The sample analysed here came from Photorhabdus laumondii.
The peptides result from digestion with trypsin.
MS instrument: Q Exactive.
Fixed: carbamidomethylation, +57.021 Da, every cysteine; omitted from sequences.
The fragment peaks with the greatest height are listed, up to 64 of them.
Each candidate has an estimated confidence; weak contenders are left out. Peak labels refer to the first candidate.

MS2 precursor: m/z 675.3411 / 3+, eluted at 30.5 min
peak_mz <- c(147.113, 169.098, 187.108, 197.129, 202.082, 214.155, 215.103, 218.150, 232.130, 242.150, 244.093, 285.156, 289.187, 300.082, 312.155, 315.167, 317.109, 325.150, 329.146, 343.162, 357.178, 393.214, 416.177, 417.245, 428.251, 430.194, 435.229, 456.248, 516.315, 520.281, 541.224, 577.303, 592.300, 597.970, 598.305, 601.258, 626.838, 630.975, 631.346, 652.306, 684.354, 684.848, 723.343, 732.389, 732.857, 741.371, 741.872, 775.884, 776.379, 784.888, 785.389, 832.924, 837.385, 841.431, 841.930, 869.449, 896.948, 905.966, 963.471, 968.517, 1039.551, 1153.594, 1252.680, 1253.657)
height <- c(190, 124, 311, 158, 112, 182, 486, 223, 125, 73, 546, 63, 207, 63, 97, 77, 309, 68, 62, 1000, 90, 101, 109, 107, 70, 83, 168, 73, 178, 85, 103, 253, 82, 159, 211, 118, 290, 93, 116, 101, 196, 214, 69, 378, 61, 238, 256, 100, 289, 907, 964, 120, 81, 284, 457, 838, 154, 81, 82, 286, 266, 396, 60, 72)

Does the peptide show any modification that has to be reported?
No, there is none to report.

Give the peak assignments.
{"y1": 147.113, "a2": 187.108, "int. SN": 202.082, "int. QL-CO": 214.155, "b2": 215.103, "y2": 218.150, "int. QL": 242.150, "int. DQ": 244.093, "int. VNA": 285.156, "y3": 289.187, "a3": 315.167, "int. SND": 317.109, "b3-H2O": 325.150, "int. NDV": 329.146, "b3": 343.162, "int. DQL": 357.178, "int. SNDV": 416.177, "y4": 417.245, "a4": 428.251, "int. LSND": 430.194, "y8^2": 435.229, "b4": 456.248, "y5": 516.315, "y10^2": 520.281, "y11^2": 577.303, "y12^2": 626.838, "y6": 631.346, "y13^2": 684.354, "y13^2 M+1": 684.848, "y7": 732.389, "y14-NH3^2": 732.857, "y14^2": 741.371, "y14^2 M+1": 741.872, "y15-H2O^2": 775.884, "y15-NH3^2": 776.379, "y15^2": 784.888, "y15^2 M+1": 785.389, "y16-NH3^2": 832.924, "y16^2": 841.431, "y16^2 M+1": 841.930, "y8": 869.449, "y17-NH3^2": 896.948, "y9": 968.517, "y10": 1039.551, "y11": 1153.594}

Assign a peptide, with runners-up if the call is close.
1. VDQLSNDVNAVHTDVQAAK, near certain, 99%

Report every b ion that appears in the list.
b2, b3 and b4.

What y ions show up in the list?
y1, y2, y3, y4, y5, y6, y7, y8, y9, y10, y11, y12, y13, y14, y15 and y16.